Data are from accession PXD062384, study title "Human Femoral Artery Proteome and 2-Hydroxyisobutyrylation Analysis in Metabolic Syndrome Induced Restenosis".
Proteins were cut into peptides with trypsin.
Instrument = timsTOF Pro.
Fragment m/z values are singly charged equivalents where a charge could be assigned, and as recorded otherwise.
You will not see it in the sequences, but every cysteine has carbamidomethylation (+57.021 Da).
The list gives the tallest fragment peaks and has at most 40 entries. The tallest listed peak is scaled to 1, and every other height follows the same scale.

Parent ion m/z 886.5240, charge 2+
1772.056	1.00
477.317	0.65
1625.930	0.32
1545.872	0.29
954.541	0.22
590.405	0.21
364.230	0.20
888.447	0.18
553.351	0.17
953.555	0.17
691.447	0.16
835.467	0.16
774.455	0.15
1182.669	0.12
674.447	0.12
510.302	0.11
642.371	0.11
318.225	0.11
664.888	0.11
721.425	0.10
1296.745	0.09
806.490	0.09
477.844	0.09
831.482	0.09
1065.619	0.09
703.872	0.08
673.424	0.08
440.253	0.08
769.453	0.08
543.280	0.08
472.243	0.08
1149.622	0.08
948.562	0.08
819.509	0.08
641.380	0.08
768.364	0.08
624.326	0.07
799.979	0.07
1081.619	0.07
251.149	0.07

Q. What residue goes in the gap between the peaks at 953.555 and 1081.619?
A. Spacing 128.064 -> glutamine (Q), residue mass 128.059.

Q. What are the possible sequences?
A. ILHLLTQEALSIHGVK - very high

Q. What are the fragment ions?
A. y5 553.351, y9 953.555, y10 1081.619, y11 1182.669, y14 1545.872, b3 364.230, b4 477.317, b5 590.405, b6 691.447, b7 819.509, b8 948.562, b9++ 510.302, b15 1625.930, y8-H2O 806.490, precursor 1772.056, internal LTQE 472.243